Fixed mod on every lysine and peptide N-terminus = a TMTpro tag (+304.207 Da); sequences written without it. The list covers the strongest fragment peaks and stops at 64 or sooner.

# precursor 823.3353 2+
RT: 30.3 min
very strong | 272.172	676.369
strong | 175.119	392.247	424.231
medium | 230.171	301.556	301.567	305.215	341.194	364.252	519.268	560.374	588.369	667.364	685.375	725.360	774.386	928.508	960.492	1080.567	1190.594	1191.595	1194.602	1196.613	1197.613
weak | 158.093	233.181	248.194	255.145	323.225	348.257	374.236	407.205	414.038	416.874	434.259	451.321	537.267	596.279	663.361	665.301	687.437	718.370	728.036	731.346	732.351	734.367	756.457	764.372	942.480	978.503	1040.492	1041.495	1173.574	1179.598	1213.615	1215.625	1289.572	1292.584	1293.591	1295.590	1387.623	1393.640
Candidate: SPVVS[+79.9663]GDT[+79.9663]S[+79.9663]PR (95%)
Modified residues: phosphorylation on S5, phosphorylation on T8 and phosphorylation on S9 | Monoisotopic mass: 1644.6523 Da | Matched intensity: 33% | Backbone bonds with an ion: 5 of 10 | Organism: Mus musculus | Precursor neutral mass: 1644.656 Da | Stretches of unproven order: P2-V3, S5-S9
Ions assigned: 175.119 y1, 272.172 y2, 392.247 b1, 588.369 b3, 687.437 b4, 158.093 y1-17, 255.145 y2-17, 341.194 y3-98, 756.457 b5-98, 928.508 b7-98, 364.252 a1, 560.374 a3, 305.215 whole tag

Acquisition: The sample comes from Mus musculus. Proteolysis was carried out with trypsin. These are HCD spectra acquired on Q Exactive HF.